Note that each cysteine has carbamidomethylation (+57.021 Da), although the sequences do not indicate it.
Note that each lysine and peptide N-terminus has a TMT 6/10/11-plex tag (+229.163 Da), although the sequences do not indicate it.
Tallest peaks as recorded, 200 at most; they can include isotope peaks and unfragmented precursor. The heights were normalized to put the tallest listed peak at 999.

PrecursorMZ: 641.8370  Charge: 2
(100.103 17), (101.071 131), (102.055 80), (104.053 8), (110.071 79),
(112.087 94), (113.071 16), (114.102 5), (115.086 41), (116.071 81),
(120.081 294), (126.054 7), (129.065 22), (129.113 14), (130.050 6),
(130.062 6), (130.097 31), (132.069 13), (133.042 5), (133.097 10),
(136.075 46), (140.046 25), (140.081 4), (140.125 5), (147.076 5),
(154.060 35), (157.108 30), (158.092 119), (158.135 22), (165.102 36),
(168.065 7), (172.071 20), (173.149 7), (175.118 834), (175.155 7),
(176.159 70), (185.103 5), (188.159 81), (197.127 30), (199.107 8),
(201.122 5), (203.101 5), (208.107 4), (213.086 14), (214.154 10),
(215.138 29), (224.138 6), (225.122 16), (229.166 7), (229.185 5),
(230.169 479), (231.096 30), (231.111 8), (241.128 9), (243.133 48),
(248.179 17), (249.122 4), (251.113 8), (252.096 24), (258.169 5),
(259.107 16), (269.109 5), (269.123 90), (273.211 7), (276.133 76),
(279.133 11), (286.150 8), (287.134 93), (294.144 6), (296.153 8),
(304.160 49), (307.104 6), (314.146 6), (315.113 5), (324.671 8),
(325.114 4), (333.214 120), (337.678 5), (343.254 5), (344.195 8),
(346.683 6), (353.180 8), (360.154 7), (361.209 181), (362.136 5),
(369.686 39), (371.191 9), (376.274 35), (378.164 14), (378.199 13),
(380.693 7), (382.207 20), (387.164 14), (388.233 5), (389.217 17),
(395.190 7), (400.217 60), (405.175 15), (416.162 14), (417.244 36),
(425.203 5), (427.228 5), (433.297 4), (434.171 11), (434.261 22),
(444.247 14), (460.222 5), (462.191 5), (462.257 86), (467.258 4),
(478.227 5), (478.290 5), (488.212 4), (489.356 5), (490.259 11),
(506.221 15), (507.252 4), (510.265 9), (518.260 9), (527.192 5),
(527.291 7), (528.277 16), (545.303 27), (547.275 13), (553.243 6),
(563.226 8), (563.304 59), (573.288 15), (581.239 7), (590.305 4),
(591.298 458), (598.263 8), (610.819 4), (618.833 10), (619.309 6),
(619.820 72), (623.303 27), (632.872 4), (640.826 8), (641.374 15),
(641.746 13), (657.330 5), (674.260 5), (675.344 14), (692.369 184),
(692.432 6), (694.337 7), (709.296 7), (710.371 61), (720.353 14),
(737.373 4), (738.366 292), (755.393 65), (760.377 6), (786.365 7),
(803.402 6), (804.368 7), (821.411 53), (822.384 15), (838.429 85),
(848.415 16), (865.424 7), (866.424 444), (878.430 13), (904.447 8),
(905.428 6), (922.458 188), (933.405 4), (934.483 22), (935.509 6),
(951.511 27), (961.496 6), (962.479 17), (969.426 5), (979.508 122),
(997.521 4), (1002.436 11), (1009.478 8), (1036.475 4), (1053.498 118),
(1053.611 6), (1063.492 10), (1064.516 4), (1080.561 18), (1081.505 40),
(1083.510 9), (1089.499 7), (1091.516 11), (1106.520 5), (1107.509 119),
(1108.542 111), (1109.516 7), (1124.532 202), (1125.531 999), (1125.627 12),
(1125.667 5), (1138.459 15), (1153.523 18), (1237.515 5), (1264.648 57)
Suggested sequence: MTEFQLER, 0.99
Modified residues: only the fixed ones | Molecular formula: C53[13C]4H92N13[15N]O17S | Calculated monoisotopic mass: 1281.6590 Da | Bonds covered: 7 of 7 | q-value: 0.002
Matched peaks: y1 at 175.118, y2 at 304.160, y3 at 417.244, y4 at 545.303, y5 at 692.369, y6 at 821.411, y7 at 922.458, b1 at 361.209, b2 at 462.257, b3 at 591.298, b4 at 738.366, b5 at 866.424, b6 at 979.508, b7 at 1108.542, y1-H2O at 157.108, y1-NH3 at 158.092, y2-H2O at 286.150, y2-NH3 at 287.134, y3-NH3 at 400.217, y4-H2O at 527.291, y4-NH3 at 528.277, y5-NH3 at 675.344, y6-H2O at 803.402, y7-H2O at 904.447, y7-NH3 at 905.428, b2-H2O at 444.247, b3-H2O at 573.288, b4-H2O at 720.353, b5-H2O at 848.415, b6-H2O at 961.496, b6-NH3 at 962.479, b7-NH3 at 1091.516, a1 at 333.214, a2 at 434.261, a3 at 563.304, a4 at 710.371, a5 at 838.429, a6 at 951.511, a7 at 1080.561, int TE-CO at 203.101, int TE-H2O at 213.086, int LE-CO at 215.138, int LE-H2O at 225.122, int TE at 231.096, int LE at 243.133, int FQ at 276.133, int QLE-H2O at 353.180, int TEF-H2O at 360.154, int QLE at 371.191, int TEF at 378.164, int EFQ-H2O at 387.164, int FQL at 389.217, int EFQ at 405.175, int TEFQ at 506.221, int EFQL at 518.260, Imm-Q at 101.071, Imm-E at 102.055, Imm-M at 104.053, Imm-R-NH3 at 112.087, Imm-F at 120.081, Imm-R at 129.113, intact tag at 230.169

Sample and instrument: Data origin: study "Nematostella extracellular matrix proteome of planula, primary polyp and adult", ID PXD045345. Sample origin: Nematostella vectensis. The sample: material: decellularized mesoglea (extracellular matrix). The proteins were cleaved with trypsin. Instrument | Q Exactive.